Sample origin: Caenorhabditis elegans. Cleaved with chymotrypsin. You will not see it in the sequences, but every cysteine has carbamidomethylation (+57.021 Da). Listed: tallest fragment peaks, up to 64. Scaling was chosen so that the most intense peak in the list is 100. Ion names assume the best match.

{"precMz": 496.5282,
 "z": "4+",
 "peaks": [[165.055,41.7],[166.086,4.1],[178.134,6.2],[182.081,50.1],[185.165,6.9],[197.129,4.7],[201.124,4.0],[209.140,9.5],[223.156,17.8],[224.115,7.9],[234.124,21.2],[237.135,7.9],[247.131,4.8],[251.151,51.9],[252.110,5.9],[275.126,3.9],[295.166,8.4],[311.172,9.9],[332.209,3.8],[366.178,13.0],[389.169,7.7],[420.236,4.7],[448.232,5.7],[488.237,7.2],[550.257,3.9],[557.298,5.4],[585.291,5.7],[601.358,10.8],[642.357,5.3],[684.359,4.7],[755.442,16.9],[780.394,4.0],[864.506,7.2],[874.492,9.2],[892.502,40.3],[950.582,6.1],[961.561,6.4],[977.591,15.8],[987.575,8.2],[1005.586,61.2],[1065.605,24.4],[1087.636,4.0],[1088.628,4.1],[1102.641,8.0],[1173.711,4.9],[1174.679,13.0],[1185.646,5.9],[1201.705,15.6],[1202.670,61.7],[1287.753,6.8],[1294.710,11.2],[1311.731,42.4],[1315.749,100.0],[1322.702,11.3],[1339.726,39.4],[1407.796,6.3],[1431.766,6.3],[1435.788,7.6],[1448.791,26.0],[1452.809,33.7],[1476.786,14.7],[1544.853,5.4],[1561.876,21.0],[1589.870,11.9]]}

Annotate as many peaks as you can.
y1 at 182.08; y2 at 295.17; b2 at 251.15; b3 at 366.18; b8 at 892.50; b9 at 1005.59; b10 at 1102.64; b11 at 1201.71; b11++ at 601.36; b12 at 1315.75; b13 at 1452.81; b14 at 1589.87; b8-H2O at 874.49; b9-H2O at 987.58; b13-NH3 at 1435.79; a2 at 223.16; a8 at 864.51; a9 at 977.59; a11 at 1173.71; a12 at 1287.75; a14 at 1561.88; internal PV at 197.13; internal HV-CO at 209.14; internal NH-CO at 224.12; internal HV at 237.14; internal HH-CO at 247.13; internal NH at 252.11; internal HH at 275.13; internal PVN at 311.17; internal NHH at 389.17; internal PVNH at 448.23; internal VNHH at 488.24; internal PVNHH at 585.29; internal PVNHHV at 684.36

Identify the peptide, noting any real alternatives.
  LHDIVRGTLPVNHHVIY [99%]

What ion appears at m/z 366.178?
The ion observed at m/z 366.178 is b3. It represents the first 3 residues (LHD), charge 1+.

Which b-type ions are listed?
b2, b3, b8, b9, b10, b11, b12, b13 and b14.

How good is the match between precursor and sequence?
Theoretical m/z = 496.5285, thus error = -0.7 ppm.

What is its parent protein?
26S proteasome non-ATPase regulatory subunit 7 (rpn-8, O61792), residues 245 to 261.